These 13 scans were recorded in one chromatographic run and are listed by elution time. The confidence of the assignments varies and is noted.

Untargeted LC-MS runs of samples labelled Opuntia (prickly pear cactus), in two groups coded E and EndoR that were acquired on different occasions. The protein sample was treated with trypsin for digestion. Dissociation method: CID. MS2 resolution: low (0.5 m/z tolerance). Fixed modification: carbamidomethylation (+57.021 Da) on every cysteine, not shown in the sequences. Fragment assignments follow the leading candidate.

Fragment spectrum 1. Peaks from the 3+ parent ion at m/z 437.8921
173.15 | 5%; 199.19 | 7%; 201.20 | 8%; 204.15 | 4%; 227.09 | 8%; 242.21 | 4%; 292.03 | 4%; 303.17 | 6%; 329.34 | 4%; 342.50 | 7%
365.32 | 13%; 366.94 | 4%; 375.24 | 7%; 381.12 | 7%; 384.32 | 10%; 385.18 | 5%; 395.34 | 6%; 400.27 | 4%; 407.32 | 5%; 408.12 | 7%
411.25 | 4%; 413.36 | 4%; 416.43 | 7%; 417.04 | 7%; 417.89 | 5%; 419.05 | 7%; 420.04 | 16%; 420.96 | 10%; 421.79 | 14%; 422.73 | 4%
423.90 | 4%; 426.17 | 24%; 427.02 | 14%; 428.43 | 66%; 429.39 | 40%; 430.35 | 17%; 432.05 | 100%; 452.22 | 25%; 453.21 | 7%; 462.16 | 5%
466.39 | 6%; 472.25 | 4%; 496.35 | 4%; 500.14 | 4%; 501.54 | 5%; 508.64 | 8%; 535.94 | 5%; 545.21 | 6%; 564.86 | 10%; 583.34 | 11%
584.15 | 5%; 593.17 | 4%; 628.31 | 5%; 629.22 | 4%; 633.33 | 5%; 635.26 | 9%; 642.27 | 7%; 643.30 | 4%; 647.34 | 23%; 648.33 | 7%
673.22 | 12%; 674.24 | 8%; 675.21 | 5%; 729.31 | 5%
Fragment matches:
y4: 452.22
b2: 242.21
b4: 384.32
b6: 628.31
b7²⁺: 365.32
b8-H2O²⁺: 421.79
y5 or b11²⁺: 583.34
prec-H2O³⁺: 432.05
y4 M+1: 453.21
ID: KIAAEDTMAAYK (0.99)
Formula: C57H94N14O19S | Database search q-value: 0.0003

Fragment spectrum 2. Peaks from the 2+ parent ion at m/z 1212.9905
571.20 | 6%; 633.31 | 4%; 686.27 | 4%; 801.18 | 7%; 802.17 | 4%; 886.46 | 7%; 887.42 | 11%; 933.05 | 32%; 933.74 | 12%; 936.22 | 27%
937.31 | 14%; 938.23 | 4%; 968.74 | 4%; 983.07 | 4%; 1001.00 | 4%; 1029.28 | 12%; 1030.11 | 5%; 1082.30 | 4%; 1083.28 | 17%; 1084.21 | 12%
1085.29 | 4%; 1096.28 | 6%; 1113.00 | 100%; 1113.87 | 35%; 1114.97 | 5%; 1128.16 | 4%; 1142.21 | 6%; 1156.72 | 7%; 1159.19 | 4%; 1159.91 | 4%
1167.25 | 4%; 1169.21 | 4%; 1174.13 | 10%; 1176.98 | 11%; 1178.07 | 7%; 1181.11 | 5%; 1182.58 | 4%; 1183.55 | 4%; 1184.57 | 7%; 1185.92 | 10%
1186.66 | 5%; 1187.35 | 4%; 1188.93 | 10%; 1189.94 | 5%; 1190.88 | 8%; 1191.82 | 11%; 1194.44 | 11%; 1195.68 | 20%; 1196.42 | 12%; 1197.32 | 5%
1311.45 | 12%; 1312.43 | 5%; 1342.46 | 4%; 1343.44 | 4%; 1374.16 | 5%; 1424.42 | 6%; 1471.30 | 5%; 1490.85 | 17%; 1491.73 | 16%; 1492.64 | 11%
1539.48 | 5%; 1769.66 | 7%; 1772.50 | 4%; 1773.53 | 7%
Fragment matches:
y8: 936.22
y9: 1083.28
y10: 1196.42
y11: 1311.45
y12: 1424.42
y13: 1539.48
y15: 1769.66
y18²⁺: 1029.28
y20²⁺: 1113.00
b13: 1342.46
y16-H2O²⁺: 933.74
b11-H2O: 1096.28
b17-H2O: 1772.50
y8 M+1: 937.31
y9 M+1: 1084.21
y10 M+1: 1197.32
y11 M+1: 1312.43
b13 M+1: 1343.44
ID: EAPAGDDDDDLDLFGDETEEEK (0.90)
Formula: C99H145N23O48 | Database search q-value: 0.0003

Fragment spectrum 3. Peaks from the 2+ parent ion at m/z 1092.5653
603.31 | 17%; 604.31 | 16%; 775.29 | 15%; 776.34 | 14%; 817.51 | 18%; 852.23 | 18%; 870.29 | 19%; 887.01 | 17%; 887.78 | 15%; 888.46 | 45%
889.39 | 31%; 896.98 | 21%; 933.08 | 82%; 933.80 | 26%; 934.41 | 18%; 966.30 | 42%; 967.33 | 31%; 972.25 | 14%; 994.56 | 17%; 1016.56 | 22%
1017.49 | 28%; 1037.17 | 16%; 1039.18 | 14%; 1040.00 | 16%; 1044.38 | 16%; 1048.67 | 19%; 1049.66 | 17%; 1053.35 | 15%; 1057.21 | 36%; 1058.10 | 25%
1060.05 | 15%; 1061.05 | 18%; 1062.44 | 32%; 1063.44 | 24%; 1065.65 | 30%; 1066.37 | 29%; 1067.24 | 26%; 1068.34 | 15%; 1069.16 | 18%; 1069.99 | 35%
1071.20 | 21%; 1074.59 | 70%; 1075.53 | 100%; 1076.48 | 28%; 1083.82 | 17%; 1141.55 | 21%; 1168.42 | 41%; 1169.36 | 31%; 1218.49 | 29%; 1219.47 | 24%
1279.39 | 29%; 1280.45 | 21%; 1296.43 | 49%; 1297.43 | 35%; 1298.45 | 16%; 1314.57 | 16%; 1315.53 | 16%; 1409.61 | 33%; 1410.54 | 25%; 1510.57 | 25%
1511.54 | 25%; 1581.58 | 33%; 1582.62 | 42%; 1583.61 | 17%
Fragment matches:
y8: 966.30
y10: 1168.42
y11: 1296.43
y12: 1409.61
y13: 1510.57
y14: 1581.58
b5: 603.31
b7: 775.29
b8: 888.46
b9: 1016.56
b11: 1218.49
b8-H2O: 870.29
b8 M+1: 889.39
y8 M+1: 967.33
y10 M+1: 1169.36
b11 M+1: 1219.47
y11 M+1: 1297.43
y12 M+1: 1410.54
y13 M+1: 1511.54
ID: LKDFVATLQSDSFQQEISK (0.90)
Formula: C97H154N24O33 | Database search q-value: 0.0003

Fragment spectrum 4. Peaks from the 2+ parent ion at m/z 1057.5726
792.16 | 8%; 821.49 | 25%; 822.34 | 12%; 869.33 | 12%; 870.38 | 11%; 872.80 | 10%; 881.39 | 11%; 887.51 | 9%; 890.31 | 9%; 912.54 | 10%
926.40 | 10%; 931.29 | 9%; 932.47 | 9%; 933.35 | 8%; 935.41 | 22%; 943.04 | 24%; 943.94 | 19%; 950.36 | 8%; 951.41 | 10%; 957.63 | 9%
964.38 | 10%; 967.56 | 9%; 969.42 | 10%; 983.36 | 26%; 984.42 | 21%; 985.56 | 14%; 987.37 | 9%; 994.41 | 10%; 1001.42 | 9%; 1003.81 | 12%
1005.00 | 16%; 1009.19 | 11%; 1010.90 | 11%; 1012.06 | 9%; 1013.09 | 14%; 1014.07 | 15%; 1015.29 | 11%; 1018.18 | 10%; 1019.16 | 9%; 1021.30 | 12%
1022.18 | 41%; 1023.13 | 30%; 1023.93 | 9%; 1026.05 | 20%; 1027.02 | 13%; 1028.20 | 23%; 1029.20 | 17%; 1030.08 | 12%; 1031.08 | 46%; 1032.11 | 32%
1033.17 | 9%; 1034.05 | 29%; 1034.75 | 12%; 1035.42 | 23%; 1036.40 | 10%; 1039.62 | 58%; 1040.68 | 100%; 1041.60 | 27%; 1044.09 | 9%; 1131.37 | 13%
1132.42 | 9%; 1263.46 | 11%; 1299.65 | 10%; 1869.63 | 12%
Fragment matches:
y8: 926.40
y9: 983.36
y15²⁺: 821.49
b8: 931.29
b10: 1131.37
y9 M+1: 984.42
b10 M+1: 1132.42
ID: KLCAVMLDTVGPELQVVNK (0.70); anything else (0.30)

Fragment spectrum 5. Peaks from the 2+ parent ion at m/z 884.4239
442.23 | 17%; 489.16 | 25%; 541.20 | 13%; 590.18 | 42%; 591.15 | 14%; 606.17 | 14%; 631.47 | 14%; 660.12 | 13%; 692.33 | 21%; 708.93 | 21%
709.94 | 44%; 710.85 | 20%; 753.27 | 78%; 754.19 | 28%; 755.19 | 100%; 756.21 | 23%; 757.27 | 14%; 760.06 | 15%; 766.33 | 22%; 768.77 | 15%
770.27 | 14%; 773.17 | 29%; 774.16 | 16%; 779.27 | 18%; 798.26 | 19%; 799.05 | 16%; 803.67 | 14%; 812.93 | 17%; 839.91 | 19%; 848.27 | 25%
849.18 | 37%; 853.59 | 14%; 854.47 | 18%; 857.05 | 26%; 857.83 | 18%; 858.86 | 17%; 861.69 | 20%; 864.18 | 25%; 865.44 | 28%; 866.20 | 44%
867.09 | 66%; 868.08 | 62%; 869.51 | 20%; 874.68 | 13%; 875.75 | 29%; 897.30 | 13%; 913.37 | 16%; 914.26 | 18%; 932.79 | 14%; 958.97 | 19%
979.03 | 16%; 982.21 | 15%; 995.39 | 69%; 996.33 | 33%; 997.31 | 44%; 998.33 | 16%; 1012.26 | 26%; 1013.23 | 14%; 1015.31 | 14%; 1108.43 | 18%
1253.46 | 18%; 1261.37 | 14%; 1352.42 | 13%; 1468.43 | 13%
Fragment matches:
y4: 489.16
y5: 590.18
y6: 753.27
y8: 995.39
y9: 1108.43
y11: 1352.42
y14²⁺: 798.26
b7: 660.12
b8: 773.17
b10: 1015.31
b8-H2O: 755.19
b10-H2O: 997.31
b12-H2O: 1261.37
y5 M+1: 591.15
y6 M+1: 754.19
b8-H2O M+1: 756.21
b8 M+1: 774.16
y8 M+1: 996.33
b10-H2O M+1: 998.33
ID: TAGADDEILEYTNSLR (0.99)
Formula: C74H118N20O30 | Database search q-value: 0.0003

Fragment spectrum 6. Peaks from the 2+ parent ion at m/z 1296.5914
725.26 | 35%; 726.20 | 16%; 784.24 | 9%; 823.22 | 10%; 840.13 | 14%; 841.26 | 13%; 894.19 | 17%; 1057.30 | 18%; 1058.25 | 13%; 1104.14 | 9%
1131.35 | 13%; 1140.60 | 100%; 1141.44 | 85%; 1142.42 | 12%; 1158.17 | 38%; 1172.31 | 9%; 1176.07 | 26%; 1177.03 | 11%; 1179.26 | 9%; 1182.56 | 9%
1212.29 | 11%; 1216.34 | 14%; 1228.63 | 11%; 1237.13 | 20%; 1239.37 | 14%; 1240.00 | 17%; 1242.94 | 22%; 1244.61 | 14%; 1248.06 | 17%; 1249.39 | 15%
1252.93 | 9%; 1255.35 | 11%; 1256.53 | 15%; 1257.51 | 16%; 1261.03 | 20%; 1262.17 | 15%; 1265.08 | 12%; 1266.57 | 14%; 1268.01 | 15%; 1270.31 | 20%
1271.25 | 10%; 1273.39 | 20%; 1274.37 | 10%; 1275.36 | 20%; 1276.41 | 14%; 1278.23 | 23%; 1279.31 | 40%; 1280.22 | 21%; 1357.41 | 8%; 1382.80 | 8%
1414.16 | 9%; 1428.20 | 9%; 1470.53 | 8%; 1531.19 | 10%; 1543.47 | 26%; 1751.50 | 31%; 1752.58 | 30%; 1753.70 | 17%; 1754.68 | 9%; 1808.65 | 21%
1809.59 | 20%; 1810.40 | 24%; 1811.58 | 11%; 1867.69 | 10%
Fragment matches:
y7: 725.26
y8: 840.13
y11: 1255.35
y17: 1751.50
y18: 1808.65
y22²⁺: 1140.60
y23²⁺: 1176.07
y25²⁺: 1261.03
b8: 784.24
b19: 1867.69
b9-H2O or y8-NH3: 823.22
y7 M+1: 726.20
y17 M+1: 1752.58
y18 M+1: 1809.59
ID: AGLAPSTWGPPGSGTNWDDGYGTTAR (0.90)
Formula: C113H162N32O39 | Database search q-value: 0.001

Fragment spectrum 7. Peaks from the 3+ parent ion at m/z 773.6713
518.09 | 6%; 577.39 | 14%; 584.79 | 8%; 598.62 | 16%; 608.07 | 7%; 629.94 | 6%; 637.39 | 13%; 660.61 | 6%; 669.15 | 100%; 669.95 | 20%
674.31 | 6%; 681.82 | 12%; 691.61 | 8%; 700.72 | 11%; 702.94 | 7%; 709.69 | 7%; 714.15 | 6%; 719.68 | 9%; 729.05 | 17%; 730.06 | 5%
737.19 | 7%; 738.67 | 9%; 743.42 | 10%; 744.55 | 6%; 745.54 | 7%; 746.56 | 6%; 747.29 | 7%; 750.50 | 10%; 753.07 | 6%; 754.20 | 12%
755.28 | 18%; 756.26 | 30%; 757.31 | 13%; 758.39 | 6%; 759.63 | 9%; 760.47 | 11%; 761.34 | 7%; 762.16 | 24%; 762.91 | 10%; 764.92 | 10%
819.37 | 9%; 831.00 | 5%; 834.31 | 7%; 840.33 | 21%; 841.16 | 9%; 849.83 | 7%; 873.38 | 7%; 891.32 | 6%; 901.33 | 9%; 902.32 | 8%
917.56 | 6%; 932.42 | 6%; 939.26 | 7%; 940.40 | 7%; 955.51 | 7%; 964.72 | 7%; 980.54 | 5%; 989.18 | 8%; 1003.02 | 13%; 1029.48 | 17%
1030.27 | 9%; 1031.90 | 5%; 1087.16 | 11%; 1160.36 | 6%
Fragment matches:
y7: 754.20
y8: 901.33
b8: 939.26
b11²⁺: 629.94
b19²⁺: 1087.16
b7 or b14²⁺: 840.33
ID: DEACHNLVFATCFNTFGGMK (0.90)
Formula: C100H147N27O31S3 | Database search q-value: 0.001

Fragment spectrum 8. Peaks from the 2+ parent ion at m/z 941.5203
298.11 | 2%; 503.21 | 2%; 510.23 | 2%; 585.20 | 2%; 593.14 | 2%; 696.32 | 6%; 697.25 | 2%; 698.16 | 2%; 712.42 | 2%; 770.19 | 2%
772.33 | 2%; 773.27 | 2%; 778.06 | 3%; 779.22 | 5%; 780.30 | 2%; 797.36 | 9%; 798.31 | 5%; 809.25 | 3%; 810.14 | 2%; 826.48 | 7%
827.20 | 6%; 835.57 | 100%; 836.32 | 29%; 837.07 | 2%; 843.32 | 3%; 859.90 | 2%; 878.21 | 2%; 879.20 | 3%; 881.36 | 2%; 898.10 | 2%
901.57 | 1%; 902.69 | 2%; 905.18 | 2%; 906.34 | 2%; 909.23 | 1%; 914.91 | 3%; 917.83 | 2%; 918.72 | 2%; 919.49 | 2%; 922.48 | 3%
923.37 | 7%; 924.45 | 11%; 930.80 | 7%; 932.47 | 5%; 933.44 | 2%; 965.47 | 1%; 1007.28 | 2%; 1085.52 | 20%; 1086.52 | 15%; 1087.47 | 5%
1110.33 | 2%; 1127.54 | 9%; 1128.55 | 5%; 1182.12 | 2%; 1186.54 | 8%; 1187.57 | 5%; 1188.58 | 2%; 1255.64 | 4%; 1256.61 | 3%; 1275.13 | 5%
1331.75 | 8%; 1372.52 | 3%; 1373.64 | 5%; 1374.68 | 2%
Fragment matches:
y5: 503.21
y11: 1085.52
y12: 1186.54
y13: 1372.52
y16²⁺: 835.57
b5: 510.23
b6: 696.32
b7: 797.36
b10: 1110.33
b7-H2O: 779.22
prec-H2O²⁺: 932.47
b6 M+1: 697.25
b7-H2O M+1: 780.30
b7 M+1: 798.31
y11 M+1: 1086.52
y12 M+1: 1187.57
ID: LVPEAWTPESGLVTAALK (0.90)
Formula: C87H140N20O26 | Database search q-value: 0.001

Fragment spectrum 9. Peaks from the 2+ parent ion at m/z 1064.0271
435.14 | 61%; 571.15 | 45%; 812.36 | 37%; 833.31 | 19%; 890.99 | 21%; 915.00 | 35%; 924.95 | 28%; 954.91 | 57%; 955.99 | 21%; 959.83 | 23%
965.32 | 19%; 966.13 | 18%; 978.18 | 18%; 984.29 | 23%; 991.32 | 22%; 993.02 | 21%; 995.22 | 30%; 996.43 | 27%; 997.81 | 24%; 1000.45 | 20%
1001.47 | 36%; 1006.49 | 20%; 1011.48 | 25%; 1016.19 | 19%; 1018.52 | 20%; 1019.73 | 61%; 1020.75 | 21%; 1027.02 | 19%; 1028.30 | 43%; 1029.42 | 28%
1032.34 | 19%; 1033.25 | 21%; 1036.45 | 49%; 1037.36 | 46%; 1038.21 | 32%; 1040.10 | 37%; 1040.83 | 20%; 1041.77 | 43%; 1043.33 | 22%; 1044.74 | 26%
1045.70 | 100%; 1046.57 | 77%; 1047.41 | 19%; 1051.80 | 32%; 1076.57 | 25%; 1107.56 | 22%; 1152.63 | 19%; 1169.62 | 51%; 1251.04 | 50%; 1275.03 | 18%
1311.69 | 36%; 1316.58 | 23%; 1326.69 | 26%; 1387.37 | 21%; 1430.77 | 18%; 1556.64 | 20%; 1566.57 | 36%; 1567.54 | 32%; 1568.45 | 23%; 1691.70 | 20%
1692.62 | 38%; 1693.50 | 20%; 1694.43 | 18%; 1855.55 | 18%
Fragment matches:
y5: 571.15
y14: 1566.57
b10: 1032.34
b14: 1556.64
y14 M+1: 1567.54
ID: FNIVSPGADMTIYFPPTEK (0.60); anything else (0.40)

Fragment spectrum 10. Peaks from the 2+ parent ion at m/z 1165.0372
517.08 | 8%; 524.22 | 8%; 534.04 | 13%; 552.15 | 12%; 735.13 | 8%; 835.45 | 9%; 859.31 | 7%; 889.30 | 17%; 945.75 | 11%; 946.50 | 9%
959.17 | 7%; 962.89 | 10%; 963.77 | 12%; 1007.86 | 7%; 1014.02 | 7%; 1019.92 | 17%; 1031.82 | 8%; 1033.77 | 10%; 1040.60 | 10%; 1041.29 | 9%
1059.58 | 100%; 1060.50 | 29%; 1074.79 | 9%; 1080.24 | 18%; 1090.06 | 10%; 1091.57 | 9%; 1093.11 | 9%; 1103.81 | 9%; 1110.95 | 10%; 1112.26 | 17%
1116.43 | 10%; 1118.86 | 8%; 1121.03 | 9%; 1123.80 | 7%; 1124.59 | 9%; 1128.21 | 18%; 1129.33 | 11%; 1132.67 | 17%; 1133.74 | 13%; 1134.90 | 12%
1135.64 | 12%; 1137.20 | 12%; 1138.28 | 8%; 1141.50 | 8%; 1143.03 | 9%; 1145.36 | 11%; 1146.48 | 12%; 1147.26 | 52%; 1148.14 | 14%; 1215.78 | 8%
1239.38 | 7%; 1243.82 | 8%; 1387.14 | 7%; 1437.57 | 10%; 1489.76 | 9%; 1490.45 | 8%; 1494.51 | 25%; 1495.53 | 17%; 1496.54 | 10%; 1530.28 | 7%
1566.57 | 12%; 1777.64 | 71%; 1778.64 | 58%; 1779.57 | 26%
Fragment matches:
y10: 1239.38
y12: 1437.57
y13: 1494.51
y16: 1777.64
y16²⁺: 889.30
y17²⁺: 962.89
b5: 552.15
b8: 835.45
b5-H2O: 534.04
a5: 524.22
y13 M+1: 1495.53
y16 M+1: 1778.64
ID: GLM[Oxidation]SFPDAGPTSTDFIEDWVK (0.90)
Formula: C105H153N23O35S | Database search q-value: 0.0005

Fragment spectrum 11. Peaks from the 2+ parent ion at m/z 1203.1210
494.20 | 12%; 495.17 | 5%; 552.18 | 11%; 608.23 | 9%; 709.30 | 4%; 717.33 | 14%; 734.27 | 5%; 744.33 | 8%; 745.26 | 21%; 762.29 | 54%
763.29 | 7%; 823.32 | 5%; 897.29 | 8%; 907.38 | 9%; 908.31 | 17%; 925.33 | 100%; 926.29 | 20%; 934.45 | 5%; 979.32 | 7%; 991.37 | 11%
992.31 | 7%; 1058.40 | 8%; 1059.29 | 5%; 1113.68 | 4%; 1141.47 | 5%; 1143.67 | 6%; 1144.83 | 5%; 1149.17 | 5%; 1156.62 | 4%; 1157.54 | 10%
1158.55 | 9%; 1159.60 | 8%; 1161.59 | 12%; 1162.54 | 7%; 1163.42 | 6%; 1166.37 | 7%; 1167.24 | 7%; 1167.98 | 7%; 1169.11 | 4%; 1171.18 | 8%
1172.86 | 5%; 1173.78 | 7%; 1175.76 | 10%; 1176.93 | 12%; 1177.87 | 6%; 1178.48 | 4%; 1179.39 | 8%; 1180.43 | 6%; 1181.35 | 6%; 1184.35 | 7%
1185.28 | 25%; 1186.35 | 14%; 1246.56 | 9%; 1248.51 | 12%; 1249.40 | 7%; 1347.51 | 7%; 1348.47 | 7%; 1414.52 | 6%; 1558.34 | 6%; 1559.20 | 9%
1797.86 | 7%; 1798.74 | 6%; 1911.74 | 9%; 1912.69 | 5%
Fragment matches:
y4: 494.20
y5: 608.23
y8: 934.45
y9: 991.37
y11: 1161.59
y12: 1248.51
b10: 1058.40
b11: 1157.54
b14: 1414.52
b18: 1797.86
y11-H2O: 1143.67
y9 M+1: 992.31
b10 M+1: 1059.29
b11 M+1: 1158.55
y11 M+1: 1162.54
y12 M+1: 1249.40
b18 M+1: 1798.74
ID: VGDVIESMQVVSGLGNLVNPSYK (0.90)
Formula: C105H173N27O35S | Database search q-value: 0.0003

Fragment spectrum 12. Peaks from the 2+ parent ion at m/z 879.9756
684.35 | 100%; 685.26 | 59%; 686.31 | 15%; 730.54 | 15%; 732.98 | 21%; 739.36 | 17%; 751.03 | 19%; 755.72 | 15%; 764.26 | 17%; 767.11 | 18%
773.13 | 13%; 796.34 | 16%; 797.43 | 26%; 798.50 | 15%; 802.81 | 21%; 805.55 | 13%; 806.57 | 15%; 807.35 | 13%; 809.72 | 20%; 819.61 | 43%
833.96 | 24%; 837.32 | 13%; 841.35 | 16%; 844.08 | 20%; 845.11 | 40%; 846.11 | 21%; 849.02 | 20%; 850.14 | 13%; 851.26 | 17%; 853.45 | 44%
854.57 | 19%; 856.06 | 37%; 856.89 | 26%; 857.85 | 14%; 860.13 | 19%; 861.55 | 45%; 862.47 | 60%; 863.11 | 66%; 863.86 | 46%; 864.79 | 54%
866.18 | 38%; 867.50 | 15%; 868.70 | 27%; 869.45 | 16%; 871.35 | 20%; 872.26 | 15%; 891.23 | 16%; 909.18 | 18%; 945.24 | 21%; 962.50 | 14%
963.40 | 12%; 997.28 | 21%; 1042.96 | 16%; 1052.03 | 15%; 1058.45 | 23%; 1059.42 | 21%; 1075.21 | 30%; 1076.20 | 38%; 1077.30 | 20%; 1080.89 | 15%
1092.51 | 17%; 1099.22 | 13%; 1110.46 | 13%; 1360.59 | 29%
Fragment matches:
y6: 684.35
y7: 797.43
b7: 891.23
b8: 962.50
b9: 1075.21
b9-NH3: 1058.45
y7 M+1: 798.50
ID: NWVFTDQALPVDLLK (0.60); anything else (0.40)

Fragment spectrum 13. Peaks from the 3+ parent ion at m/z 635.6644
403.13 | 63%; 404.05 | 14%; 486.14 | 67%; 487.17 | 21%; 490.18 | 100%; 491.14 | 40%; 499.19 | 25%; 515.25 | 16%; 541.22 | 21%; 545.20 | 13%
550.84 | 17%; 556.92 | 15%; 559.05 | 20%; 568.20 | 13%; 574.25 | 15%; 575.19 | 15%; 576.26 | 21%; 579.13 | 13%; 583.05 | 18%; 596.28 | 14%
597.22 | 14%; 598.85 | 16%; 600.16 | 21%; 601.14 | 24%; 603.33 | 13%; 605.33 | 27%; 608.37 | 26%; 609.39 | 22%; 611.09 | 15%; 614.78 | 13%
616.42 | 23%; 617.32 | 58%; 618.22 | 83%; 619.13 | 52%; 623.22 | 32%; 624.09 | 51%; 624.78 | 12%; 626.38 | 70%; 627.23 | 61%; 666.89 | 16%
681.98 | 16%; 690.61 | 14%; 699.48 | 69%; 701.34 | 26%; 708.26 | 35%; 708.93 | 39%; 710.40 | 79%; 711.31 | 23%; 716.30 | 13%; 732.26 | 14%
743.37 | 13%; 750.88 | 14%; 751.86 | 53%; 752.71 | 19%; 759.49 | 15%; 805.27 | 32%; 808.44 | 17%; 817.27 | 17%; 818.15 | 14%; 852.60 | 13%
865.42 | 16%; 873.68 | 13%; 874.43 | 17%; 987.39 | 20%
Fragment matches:
y3: 403.13
y4: 490.18
y5: 603.33
y7: 805.27
y11²⁺: 618.22
y12²⁺: 666.89
y13²⁺: 710.40
b5: 486.14
b9: 874.43
b10: 987.39
b11²⁺: 550.84
b12²⁺: 608.37
b14²⁺: 708.26
b15²⁺: 751.86
b14-H2O²⁺: 699.48
b8 or y15²⁺: 817.27
y3 M+1: 404.05
b5 M+1: 487.17
y4 M+1: 491.14
ID: SALDVSPFGLIDSLSPMR (0.99)
Formula: C84H137N21O27S | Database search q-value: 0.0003